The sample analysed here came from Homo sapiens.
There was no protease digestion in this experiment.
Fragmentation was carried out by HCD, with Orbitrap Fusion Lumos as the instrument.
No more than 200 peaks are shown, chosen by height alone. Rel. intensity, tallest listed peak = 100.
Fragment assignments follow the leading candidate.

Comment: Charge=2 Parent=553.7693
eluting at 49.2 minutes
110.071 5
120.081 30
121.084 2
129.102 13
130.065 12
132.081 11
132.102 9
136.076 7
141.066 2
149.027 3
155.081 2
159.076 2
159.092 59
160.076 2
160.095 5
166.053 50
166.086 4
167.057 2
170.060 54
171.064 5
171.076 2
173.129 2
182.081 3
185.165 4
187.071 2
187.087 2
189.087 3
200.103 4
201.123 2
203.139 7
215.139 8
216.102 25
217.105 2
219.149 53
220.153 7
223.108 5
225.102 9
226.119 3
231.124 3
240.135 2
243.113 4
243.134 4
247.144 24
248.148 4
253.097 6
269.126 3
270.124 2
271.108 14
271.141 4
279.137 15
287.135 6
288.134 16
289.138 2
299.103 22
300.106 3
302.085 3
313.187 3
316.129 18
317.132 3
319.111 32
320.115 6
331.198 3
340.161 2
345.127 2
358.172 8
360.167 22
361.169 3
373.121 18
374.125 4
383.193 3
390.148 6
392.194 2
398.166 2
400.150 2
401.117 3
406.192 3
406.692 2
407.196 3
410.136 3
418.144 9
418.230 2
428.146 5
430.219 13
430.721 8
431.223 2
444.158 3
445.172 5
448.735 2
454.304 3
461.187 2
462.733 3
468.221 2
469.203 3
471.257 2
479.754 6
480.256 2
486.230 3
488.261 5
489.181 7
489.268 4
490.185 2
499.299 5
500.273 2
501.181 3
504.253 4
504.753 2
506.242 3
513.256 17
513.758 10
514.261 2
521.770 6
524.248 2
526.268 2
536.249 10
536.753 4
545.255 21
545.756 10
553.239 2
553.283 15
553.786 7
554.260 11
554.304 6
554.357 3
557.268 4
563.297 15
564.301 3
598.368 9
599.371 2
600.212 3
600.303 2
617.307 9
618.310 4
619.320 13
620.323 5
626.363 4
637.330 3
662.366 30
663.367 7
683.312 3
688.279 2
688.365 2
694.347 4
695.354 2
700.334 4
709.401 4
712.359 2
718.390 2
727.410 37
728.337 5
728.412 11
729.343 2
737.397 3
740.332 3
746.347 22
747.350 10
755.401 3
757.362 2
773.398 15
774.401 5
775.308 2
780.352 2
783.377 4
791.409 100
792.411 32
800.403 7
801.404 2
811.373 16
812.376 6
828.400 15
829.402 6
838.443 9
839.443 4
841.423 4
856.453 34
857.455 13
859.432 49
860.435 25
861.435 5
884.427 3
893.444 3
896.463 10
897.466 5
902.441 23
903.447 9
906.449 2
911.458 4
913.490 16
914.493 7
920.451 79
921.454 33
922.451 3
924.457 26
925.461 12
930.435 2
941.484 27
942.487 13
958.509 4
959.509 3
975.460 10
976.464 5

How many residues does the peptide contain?
9 residues long.

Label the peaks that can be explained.
166.053 [y1]; 279.137 [y2]; 563.297 [y5]; 662.366 [y6]; 791.409 [y7]; 920.451 [y8]; 316.129 [b2]; 445.172 [b3]; 757.362 [b6]; 828.400 [b7]; 941.484 [b8]; 215.139 [y2-CH4SO]; 499.299 [y5-CH4SO]; 598.368 [y6-CH4SO]; 727.410 [y7-CH4SO]; 773.398 [y7-H2O]; 856.453 [y8-CH4SO]; 902.441 [y8-H2O]; 683.312 [b5-NH3]; 740.332 [b6-NH3]; 811.373 [b7-NH3]; 406.192 [b7-NH3^2]; 924.457 [b8-NH3]; 462.733 [b8-NH3^2]; 288.134 [a2]; 800.403 [a7]; 913.490 [a8]; 521.770 [prec-CH4SO^2]; 545.255 [prec-NH3^2]; 514.261 [internal EEVR]; 159.092 [immonium W]; 160.095 [immonium W iso1]; 167.057 [y1 iso1]; 289.138 [a2 iso1]; 317.132 [b2 iso1]; 406.692 [b7-NH3^2 iso1]; 545.756 [prec-NH3^2 iso1]; 564.301 [y5 iso1]; 599.371 [y6-CH4SO iso1]; 663.367 [y6 iso1]; 728.412 [y7-CH4SO iso1]; 774.401 [y7-H2O iso1]; 792.411 [y7 iso1]; 801.404 [a7 iso1]; 812.376 [b7-NH3 iso1]; 829.402 [b7 iso1]; 857.455 [y8-CH4SO iso1]; 903.447 [y8-H2O iso1]; 914.493 [a8 iso1]; 921.454 [y8 iso1]; 922.451 [y8 iso2]; 925.461 [b8-NH3 iso1]; 942.487 [b8 iso1]

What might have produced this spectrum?
WEEVRGALM[+15.9949]
Estimated confidence: confident, 99%
Probable co-eluting peptide: FVIEEKHGF [z=2] - 166.086 [y1]; 223.108 [y2]; 247.144 [b2]; 360.167 [y3]; 488.261 [y4]; 489.268 [b4]; 617.307 [y5]; 618.310 [b5]; 746.347 [y6]; 859.432 [y7]